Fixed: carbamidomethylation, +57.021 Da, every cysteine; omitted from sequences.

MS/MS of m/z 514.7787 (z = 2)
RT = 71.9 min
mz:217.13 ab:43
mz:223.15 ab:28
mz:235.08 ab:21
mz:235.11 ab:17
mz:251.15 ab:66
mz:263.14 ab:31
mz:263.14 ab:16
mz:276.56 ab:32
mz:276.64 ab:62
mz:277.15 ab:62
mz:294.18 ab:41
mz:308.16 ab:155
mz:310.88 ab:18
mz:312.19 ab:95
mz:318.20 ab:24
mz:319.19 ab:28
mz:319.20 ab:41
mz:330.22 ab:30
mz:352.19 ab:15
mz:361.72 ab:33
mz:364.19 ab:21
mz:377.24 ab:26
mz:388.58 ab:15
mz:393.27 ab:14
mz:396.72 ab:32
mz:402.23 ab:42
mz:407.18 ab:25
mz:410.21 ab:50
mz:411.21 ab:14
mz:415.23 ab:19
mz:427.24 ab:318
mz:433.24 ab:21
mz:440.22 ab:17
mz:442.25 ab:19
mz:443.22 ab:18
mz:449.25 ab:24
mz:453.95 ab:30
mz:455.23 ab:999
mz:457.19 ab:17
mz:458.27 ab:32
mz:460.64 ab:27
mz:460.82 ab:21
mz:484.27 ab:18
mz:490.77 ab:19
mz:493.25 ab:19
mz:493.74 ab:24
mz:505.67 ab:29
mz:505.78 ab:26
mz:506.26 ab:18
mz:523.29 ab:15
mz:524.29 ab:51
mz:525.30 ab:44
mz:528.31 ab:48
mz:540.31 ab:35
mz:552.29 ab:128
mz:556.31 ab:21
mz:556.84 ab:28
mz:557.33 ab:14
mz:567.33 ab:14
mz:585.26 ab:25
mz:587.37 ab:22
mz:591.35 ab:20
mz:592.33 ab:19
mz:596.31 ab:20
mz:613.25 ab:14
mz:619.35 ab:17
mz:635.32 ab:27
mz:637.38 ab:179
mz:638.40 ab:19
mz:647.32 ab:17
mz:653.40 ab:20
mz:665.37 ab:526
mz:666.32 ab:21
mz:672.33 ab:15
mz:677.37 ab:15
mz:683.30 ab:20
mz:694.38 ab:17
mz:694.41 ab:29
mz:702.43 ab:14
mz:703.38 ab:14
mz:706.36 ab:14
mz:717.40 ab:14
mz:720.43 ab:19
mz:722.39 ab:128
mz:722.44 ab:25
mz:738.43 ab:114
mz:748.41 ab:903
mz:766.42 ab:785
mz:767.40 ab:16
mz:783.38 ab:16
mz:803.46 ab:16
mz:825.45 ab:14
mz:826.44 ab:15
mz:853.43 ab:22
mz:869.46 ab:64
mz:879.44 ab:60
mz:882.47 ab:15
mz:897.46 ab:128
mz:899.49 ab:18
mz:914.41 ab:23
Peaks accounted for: 263.14 [y2 +MI] | 364.19 [y3 +T] | 251.15 [b2 +HI] | 308.16 [b3 +G] | 455.23 [b4 +F] | 552.29 [b5 +P] | 665.37 [b6 +I] | 766.42 [b7 +T] | 897.46 [b8 +M] | 556.31 [y5-H2O] | 703.38 [y6-H2O] | 748.41 [b7-H2O] | 879.44 [b8-H2O] | 440.22 [b8-H2O++] | 223.15 [a2] | 427.24 [a4] | 637.38 [a6] | 738.43 [a7] | 869.46 [a8] | 505.78 [p-H2O++] | 506.26 [p-NH3++] | 294.18 [PIT-H2O internal] | 312.19 [PIT internal] | 415.23 [IGFP internal]
First choice: HIGFPITMI
Probability correct: 99%
PTMs: none
Formula: C49H77N11O11S
Intensity explained: 71%
Bond coverage: 7 of 8
Precursor neutral mass: 1027.543 Da
Specificity: one end was not made by the enzyme

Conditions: Protease for the digest: trypsin.